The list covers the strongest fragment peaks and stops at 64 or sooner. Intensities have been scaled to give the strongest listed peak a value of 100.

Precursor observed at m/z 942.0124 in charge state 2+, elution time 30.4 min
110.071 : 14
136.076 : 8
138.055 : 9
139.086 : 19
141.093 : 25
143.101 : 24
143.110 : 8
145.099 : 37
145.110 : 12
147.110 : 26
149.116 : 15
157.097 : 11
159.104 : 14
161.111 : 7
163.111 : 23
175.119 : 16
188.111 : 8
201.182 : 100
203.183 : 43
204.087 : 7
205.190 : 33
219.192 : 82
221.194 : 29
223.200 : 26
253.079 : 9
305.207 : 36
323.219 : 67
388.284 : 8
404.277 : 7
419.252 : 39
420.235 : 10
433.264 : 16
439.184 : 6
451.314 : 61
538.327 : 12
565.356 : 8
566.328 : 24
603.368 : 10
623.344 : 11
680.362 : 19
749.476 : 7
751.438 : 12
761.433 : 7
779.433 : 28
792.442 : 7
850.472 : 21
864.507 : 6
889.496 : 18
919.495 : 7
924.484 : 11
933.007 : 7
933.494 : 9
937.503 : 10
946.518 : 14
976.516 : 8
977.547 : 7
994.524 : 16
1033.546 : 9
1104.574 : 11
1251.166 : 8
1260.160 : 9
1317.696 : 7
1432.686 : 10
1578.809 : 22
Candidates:
1. [+304.2054]-NFGGVASGPPEDK[+304.2054] | 0.99
Mods: an iTRAQ 8-plex tag on the N-terminus and an iTRAQ 8-plex tag on K13 | Chemical formula: C69[13C]14H131N21[15N]2O26 | Explained intensity: 31% | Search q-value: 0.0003 | Source protein: Uncharacterized protein (C7M84_000468, A0A3R7PS20) | Location: 287-299 | Taxon: Penaeus vannamei | Measured neutral mass: 1882.010 Da | Order not shown by the fragments: P10-E11
Fragment assignments:
110.071 : 14 [unassigned]
136.076 : 8 [unassigned]
138.055 : 9 [unassigned]
139.086 : 19 [unassigned]
141.093 : 25 [unassigned]
143.101 : 24 [unassigned]
143.110 : 8 [unassigned]
145.099 : 37 [unassigned]
145.110 : 12 [unassigned]
147.110 : 26 [unassigned]
149.116 : 15 [unassigned]
157.097 : 11 [unassigned]
159.104 : 14 [unassigned]
161.111 : 7 [unassigned]
163.111 : 23 [unassigned]
175.119 : 16 [unassigned]
188.111 : 8 [unassigned]
201.182 : 100 [unassigned]
203.183 : 43 [unassigned]
204.087 : 7 [unassigned]
205.190 : 33 [unassigned]
219.192 : 82 [unassigned]
221.194 : 29 [unassigned]
223.200 : 26 [unassigned]
253.079 : 9 [unassigned]
305.207 : 36 [unassigned]
323.219 : 67 [unassigned]
388.284 : 8 [unassigned]
404.277 : 7 [unassigned]
419.252 : 39 [b1]
420.235 : 10 [unassigned]
433.264 : 16 [unassigned]
439.184 : 6 [internal PPED]
451.314 : 61 [y1]
538.327 : 12 [a2]
565.356 : 8 [unassigned]
566.328 : 24 [b2]
603.368 : 10 [unassigned]
623.344 : 11 [b3]
680.362 : 19 [b4]
749.476 : 7 [unassigned]
751.438 : 12 [a5]
761.433 : 7 [b5-H2O]
779.433 : 28 [b5]
792.442 : 7 [y4]
850.472 : 21 [b6]
864.507 : 6 [unassigned]
889.496 : 18 [y5]
919.495 : 7 [b7-H2O]
924.484 : 11 [unassigned]
933.007 : 7 [p-H2O(2+)]
933.494 : 9 [p-NH3(2+)]
937.503 : 10 [b7]
946.518 : 14 [y6]
976.516 : 8 [b8-H2O]
977.547 : 7 [unassigned]
994.524 : 16 [b8]
1033.546 : 9 [y7]
1104.574 : 11 [y8]
1251.166 : 8 [unassigned]
1260.160 : 9 [unassigned]
1317.696 : 7 [b11]
1432.686 : 10 [b12]
1578.809 : 22 [unassigned]

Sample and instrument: Sample species: Penaeus vannamei. The sample: material: hepatopancreas; treatment: white spot syndrome virus infection; time: 12 h post infection. The enzyme used for digestion was trypsin. Instrument | Q Exactive HF.